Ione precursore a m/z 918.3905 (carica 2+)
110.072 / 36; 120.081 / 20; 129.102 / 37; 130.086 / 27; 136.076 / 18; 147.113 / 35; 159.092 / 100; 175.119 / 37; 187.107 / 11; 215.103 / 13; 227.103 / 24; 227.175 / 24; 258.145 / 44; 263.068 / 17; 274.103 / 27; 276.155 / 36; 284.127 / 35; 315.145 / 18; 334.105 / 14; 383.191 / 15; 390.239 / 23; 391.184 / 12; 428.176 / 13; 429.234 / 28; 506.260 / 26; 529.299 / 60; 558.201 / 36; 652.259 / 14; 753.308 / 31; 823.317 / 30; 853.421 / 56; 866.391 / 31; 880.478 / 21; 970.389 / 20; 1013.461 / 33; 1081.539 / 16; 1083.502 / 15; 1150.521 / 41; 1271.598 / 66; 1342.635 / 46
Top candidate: C[Pyro-carbamidomethyl]EVWQHFLTC[Carbamidomethyl]TDEK (fair)
Measured neutral mass: 1834.766 Da
Peak annotations:
| m/z | ion |
|---|---|
| 110.072 | immonium H |
| 120.081 | immonium F |
| 129.102 | y1-H2O |
| 130.086 | y1-NH3 |
| 147.113 | y1 |
| 159.092 | immonium W |
| 258.145 | y2-H2O |
| 276.155 | y2 |
| 315.145 | int. WQ |
| 391.184 | y3 |
| 558.201 | b4 |
| 652.259 | y5 |
| 753.308 | y6 |
| 823.317 | b6 |
| 866.391 | y7 |
| 970.389 | b7 |
| 1013.461 | y8 |
| 1150.521 | y9 |

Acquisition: The study covers Spodoptera frugiperda and Trichoplusia ni. Protein cleavage by trypsin. Charge deconvolution was applied to those fragments whose charge was readable.